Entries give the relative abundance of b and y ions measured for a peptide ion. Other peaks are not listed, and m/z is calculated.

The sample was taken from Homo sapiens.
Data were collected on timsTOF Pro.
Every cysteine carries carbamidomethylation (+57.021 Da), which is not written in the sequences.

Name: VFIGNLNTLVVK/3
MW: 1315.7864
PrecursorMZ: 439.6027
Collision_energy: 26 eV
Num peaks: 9
345.25 100 y3
360.23 22 b3
458.33 78 y4
531.29 22 b5
559.38 75 y5
644.38 79 b6
673.42 46 y6
859.47 94 b8
957.57 51 y9

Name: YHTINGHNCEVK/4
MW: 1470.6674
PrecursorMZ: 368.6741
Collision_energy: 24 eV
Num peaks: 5
301.13 100 b2
375.22 64 y3
402.18 67 b3
649.30 69 y5
686.33 76 b6

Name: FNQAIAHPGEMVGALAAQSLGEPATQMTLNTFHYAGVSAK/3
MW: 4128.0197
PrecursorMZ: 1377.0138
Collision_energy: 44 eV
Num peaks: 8
461.27 100 y5
574.30 40 b5
782.39 24 b7
879.45 41 b8
903.95 55 b18++
968.98 44 y18++
1080.55 15 y10
1194.59 71 y11

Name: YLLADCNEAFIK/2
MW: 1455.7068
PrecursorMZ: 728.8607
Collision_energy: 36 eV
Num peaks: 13
260.20 71 y2
277.15 100 b2
390.24 62 b3
407.27 78 y3
478.30 87 y4
576.30 92 b5
607.34 51 y5
721.39 11 y6
881.42 39 y7
996.45 65 y8
1067.48 61 y9
1180.57 33 y10
1293.65 9 y11

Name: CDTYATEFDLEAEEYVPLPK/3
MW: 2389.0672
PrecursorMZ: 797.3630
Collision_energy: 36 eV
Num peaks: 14
244.17 90 y2
377.11 71 b3
454.30 100 y4
540.18 71 b4
553.37 76 y5
611.21 19 b5
712.26 26 b6
716.43 77 y6
841.30 55 b7
845.48 38 y7
974.52 30 y8
1045.56 63 y9
1103.40 16 b9
1174.60 37 y10

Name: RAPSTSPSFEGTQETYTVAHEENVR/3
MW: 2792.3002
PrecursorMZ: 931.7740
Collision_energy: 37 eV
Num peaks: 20
392.19 83 y6++
517.27 18 y4
600.31 89 b6
646.32 44 y5
724.34 75 y12++
738.34 100 b14++
783.37 48 y6
784.39 62 b8
788.87 51 b15++
838.90 68 y14++
854.41 82 y7
920.92 38 b17++
931.46 61 b9
931.93 89 y16++
953.48 36 y8
1054.53 46 y9
1074.50 68 b20++
1117.53 21 b11
1217.59 64 y10
1346.63 20 b13

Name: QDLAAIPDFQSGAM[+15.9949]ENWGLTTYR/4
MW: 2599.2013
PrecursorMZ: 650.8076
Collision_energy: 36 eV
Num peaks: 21
244.09 96 b2
327.18 75 y5++
338.18 60 y2
355.70 27 y6++
357.18 90 b3
428.21 61 b4
439.23 71 y3
499.25 39 b5
540.28 100 y4
570.28 58 y9++
612.34 84 b6
653.36 19 y5
710.38 45 y6
815.37 57 y14++
824.41 76 b8
896.46 19 y7
1010.51 85 y8
1051.49 39 y18++
1099.54 64 b10
1122.52 30 y20++
1236.58 42 y22++

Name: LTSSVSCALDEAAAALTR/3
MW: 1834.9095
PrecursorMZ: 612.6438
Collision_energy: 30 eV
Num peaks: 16
389.20 50 b4
389.25 44 y3
460.29 100 y4
488.27 39 b5
531.32 85 y5
575.30 29 b6
602.36 62 y6
673.40 39 y7
735.33 41 b7
802.44 19 y8
806.37 21 b8
917.47 26 y9
919.46 21 b9
1030.55 29 y10
1034.48 39 b10
1163.52 30 b11

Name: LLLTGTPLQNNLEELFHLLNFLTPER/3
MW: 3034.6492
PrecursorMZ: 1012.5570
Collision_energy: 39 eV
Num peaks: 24
227.18 37 b2
340.26 32 b3
401.21 100 y3
441.31 32 b4
498.33 38 b5
502.26 26 y4
599.38 25 b6
615.35 25 y5
696.43 12 b7
809.51 20 b8
876.46 46 y7
879.46 42 y14++
936.01 48 y15++
937.57 10 b9
989.54 25 y8
993.03 60 y16++
1024.06 20 b18++
1050.05 29 y17++
1102.63 10 y9
1211.16 23 b21++
1219.15 26 y20++
1239.68 16 y10
1348.71 17 y23++
1405.25 32 y24++